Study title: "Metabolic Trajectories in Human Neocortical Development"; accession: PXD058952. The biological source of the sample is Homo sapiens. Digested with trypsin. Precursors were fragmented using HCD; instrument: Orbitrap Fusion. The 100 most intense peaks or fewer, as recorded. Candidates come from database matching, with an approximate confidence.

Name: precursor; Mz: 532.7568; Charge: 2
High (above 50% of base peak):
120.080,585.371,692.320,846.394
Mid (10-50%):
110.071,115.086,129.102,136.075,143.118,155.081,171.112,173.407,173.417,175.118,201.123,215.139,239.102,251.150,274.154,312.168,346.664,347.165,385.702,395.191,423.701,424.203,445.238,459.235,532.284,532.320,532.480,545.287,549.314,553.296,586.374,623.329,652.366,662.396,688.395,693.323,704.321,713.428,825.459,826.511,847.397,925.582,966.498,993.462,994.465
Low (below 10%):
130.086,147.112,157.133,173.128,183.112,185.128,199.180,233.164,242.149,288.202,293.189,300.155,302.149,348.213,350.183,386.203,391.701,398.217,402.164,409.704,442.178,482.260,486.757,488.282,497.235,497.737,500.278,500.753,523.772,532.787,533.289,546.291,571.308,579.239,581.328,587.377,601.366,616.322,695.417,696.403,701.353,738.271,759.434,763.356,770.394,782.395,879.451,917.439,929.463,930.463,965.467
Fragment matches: y7 (692.320) | y7++ (346.664) | y7 M+1 (693.323) | a2 (143.118) | y10 (993.462) | b2 (171.112) | a3 (274.154) | y10 M+1 (994.465) | y1-H2O (129.102) | y7++ M+1 (347.165) | y1 (147.112) | y10++ (497.235) | y10++ M+1 (497.737) | y3-H2O (386.203) | y1-NH3 (130.086) | y8 (763.356) | b3 (302.149)
First choice: AVMAGSSGEQK
Estimated confidence: 0.95
Modified residues: none
Calculated monoisotopic mass: 1063.4968 Da
Precursor error: +2.1 ppm
Intensity explained: 21%
Backbone bonds with an ion: 5 of 10
Protein's organism: Homo sapiens
Observed mass: 1063.499 Da